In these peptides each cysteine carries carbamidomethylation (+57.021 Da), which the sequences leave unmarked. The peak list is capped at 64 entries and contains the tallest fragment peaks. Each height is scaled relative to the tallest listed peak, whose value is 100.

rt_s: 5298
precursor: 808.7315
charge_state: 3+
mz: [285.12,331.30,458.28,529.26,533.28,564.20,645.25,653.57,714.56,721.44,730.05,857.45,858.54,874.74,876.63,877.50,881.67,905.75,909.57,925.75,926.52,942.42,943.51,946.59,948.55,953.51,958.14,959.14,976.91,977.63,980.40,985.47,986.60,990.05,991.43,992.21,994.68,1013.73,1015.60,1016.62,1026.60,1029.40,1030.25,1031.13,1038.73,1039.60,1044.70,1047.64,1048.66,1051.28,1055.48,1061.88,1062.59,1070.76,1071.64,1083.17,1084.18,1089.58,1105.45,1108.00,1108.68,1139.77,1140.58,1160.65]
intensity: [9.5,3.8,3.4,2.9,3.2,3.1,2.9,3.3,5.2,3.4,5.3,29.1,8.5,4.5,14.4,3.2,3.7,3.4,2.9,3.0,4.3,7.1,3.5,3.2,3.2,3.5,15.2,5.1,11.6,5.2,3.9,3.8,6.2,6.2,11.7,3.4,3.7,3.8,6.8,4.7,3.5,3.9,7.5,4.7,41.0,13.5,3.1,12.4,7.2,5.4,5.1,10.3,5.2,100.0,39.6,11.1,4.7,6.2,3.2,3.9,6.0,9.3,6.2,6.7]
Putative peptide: M[+15.9949]HPQYGLVIM[+15.9949]NNHPNISDAIK
Probability: 99%
Competing matches: none
Modified residues: oxidation on M1 and oxidation on M10
Formula: C105H166N30O32S2
Theoretical neutral mass: 2423.1726 Da
Intensity explained: 55%
Bond coverage: 13 of 20
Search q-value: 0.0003
Source protein: HD family phosphohydrolase (B9G79_07580, A0A1Z3N7M0)
Position in protein: 209-229
Interpreted peaks:
y3: 331.30
y5: 533.28
y8: 857.45
y9: 994.68
y10: 1108.68
y16++: 876.63
y17++: 958.14
y19++: 1070.76
b2: 285.12
b8: 942.42
b9: 1055.48
b16++: 946.59
b17++: 990.05
b18++: 1047.64
b19++: 1083.17
b20++: 1139.77
b18-H2O++: 1038.73
y19-H2O++ or y19-NH3++: 1061.88
y8 13C: 858.54
b8 13C: 943.51

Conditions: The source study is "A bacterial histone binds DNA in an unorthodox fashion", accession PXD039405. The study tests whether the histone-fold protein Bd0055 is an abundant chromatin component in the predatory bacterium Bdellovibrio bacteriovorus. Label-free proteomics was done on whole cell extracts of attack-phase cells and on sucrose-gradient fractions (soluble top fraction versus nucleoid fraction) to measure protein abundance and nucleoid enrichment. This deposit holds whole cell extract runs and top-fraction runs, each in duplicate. The sample: organism: Bdellovibrio bacteriovorus; material: cells; extract: sucrose gradient top fraction (soluble cytosolic proteins); method: LTQ Orbitrap Velos, CID, 120 min stepped gradient. The protein sample was treated with trypsin for digestion. For these spectra the fragmentation method was CID. Low-resolution MS/MS; allow 0.5 m/z on fragment masses.